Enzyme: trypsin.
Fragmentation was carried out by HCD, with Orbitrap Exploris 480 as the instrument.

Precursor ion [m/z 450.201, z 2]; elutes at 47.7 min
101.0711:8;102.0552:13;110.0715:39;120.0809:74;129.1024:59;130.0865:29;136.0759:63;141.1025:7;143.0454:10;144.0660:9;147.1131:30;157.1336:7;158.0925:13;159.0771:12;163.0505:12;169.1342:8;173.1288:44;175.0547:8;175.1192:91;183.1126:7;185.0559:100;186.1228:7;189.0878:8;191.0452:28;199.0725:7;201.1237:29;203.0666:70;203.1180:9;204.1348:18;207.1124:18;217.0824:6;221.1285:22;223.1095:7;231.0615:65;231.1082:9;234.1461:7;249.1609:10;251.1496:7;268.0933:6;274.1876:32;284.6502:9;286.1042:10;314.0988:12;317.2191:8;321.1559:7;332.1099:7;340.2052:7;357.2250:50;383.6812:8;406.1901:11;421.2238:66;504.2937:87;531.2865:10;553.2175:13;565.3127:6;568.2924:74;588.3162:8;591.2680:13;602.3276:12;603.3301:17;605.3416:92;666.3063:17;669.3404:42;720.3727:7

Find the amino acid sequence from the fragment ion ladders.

Precursor at m/z 450.201 and 2+, hence neutral mass 898.387 Da.

y-ion series, C-terminus onward, starting at 19.018 (water plus a proton):
y1 175.1192: +156.1014 = R
y2 274.1876: +99.0684 = V
y3 421.2238: +147.0362 = M(+15.99)
y4 568.2924: +147.0686 = F
y5 669.3404: +101.0480 = T
Remaining mass between the last y ion and MH+: 230.05 = a gap consistent with D + D

b series from the N-terminal end, starting value H+ (1.007):
b2 231.0615: +230.0542 = a gap consistent with D + D
b3 332.1099: +101.0484 = T

Result: [230.0542]TFM(+15.99)VR, incomplete where a mass is shown.

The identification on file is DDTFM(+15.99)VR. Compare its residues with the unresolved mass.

230.0542 = DD (calculated 230.054)
Total: 898.385 Da calculated, 898.387 Da from the precursor.

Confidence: 99%
Peak annotations:
* 120.0809 = imm. F
* 158.0925 = y1-NH3
* 175.1192 = y1
* 203.0666 = a2
* 231.0615 = b2
* 274.1876 = y2
* 284.6502 = y4²⁺
* 314.0988 = b3-H2O
* 332.1099 = b3
* 357.2250 = y3-CH4SO
* 383.6812 = y6-H2O²⁺
* 421.2238 = y3
* 504.2937 = y4-CH4SO
* 568.2924 = y4
* 605.3416 = y5-CH4SO
* 669.3404 = y5
* 720.3727 = y6-CH4SO